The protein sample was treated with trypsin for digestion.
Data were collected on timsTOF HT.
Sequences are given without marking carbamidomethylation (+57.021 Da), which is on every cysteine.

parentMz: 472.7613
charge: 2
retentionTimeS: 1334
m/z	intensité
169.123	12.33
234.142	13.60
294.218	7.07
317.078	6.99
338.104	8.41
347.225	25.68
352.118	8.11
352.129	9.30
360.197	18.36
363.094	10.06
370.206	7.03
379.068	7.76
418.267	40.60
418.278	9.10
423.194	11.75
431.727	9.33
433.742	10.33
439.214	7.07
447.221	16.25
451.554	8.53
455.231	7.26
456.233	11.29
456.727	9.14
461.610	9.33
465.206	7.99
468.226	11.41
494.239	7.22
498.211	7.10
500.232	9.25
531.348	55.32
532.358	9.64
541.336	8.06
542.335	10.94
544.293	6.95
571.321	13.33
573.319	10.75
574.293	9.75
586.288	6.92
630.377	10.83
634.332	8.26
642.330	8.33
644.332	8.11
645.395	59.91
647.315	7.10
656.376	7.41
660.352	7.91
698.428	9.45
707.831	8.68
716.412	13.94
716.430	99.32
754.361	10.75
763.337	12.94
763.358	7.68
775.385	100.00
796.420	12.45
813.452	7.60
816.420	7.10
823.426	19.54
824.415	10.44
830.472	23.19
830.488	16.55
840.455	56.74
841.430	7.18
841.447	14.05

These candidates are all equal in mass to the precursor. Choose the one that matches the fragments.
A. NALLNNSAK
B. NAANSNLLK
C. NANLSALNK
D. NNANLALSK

D, namely NNANLALSK.

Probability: 99%
Peak labels:
y7 716.43
y6 645.40
y5 531.35
y4 418.27
y3 347.23
y8 830.47
y2 234.14
y7-H2O 698.43
y8-NH3 813.45
int(ANLA) 370.21